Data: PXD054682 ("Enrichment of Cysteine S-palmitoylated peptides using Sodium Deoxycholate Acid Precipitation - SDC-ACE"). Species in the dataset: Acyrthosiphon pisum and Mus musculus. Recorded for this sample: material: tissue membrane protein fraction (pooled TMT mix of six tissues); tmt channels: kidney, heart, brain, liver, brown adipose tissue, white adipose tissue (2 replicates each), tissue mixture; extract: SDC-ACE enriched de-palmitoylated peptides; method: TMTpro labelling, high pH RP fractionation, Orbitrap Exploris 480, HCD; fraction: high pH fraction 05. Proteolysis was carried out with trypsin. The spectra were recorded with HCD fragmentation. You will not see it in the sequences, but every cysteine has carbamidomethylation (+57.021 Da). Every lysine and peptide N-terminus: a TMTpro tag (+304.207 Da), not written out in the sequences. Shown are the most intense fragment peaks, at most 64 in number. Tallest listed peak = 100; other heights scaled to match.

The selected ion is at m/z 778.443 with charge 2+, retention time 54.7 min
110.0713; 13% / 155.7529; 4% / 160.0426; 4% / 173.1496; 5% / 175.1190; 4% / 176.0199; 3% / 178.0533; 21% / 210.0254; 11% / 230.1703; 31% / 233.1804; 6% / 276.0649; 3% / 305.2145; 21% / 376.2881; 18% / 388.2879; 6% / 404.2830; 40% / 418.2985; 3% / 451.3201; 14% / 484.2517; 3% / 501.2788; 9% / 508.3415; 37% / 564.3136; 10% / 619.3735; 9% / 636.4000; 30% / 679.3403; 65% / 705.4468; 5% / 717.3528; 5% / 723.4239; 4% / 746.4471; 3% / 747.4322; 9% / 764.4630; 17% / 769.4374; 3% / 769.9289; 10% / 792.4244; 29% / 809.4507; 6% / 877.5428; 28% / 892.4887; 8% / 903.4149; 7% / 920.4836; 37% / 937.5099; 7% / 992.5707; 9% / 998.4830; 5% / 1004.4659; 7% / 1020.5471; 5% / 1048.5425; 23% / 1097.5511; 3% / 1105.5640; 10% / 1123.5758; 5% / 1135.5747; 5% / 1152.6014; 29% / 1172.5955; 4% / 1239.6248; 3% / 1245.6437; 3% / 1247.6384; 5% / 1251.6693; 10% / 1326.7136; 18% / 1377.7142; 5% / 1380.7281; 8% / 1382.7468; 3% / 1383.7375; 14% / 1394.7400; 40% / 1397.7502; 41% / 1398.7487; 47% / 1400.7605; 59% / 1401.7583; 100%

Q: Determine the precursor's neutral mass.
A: Multiplying (m/z − 1.00728) by 2 gives a neutral mass of 1554.871 Da.

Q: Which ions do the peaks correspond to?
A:
y1 +K 451.3201
y2 +G 508.3415
y3 +Q 636.4000
y4 +Q 764.4630
y5 +L 877.5428
y6 +D 992.5707
y7 +C 1152.6014
b1 +V 404.2830
b2 +C 564.3136
b3 +D 679.3403
b4 +L 792.4244
b5 +Q 920.4836
b6 +Q 1048.5425
b7 +G 1105.5640
y3-NH3 619.3735
y4-H2O 746.4471
y4-NH3 747.4322
y7-NH3 1135.5747
a1 376.2881
a5 892.4887
a6 1020.5471
parent-H2O++ 769.4374
parent-NH3++ 769.9289
internal CD 276.0649
cleaved tag 305.2145

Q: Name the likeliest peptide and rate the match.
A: VCDLQQGK - high

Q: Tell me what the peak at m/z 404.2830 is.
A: Ion b1 is the peak at m/z 404.2830: the first residue (V), charge 1+.

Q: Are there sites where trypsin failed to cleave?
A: There are none.